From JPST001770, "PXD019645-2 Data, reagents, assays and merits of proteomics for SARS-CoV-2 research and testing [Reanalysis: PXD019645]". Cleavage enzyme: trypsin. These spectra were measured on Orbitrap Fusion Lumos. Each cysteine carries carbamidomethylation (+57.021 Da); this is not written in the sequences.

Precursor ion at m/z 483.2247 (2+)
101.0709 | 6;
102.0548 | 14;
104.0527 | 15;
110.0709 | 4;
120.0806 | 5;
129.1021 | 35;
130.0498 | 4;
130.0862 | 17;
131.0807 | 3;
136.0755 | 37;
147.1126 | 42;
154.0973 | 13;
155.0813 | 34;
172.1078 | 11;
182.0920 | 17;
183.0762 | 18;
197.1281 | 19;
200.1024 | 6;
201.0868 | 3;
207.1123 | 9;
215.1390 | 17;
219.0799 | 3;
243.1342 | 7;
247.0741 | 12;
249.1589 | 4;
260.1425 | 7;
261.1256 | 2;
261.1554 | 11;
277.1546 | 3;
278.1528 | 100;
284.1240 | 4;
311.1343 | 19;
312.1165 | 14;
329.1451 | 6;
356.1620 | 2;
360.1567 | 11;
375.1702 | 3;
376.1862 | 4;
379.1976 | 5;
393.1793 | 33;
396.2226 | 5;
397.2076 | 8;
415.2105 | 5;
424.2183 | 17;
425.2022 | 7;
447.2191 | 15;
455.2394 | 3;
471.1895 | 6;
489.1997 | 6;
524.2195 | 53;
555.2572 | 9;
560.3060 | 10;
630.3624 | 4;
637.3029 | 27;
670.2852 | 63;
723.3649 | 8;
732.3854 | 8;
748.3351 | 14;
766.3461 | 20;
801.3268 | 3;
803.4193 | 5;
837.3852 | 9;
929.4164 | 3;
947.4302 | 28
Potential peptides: {"QAEIMDMK": 0.99}
Modifications: none; Molecular formula: C39H68N10O14S2; Calculated monoisotopic mass: 964.4358 Da; Share of listed intensity explained: 70%; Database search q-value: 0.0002; Order not fixed by the main ion series: none
Explained peaks:
- y2, 278.15
- b6-18, 670.29
- y4, 524.22
- y1, 147.11
- y1-18, 129.10
- y3, 393.18
- y5, 637.30
- y6, 766.35
- b3-18, 311.13
- b2-17, 183.08
- int EI-28, 215.14
- y1-17, 130.09
- b2-18, 182.09
- b4-18, 424.22
- M immonium, 104.05
- y6-18, 748.34
- E immonium, 102.05
- b3-17, 312.12
- int MD, 247.07
- int IMD, 360.16
- a2, 172.11
- b5-18, 555.26
- y7, 837.39
- y2-18, 260.14
- b4-17, 425.20
- int EI, 243.13
- b2, 200.10
- b3, 329.15
- int EIMD, 489.20
- a1, 101.07
- b7-18, 801.33
- int MD-28, 219.08
- y3-18, 375.17
- int AE, 201.09
- y2-17, 261.13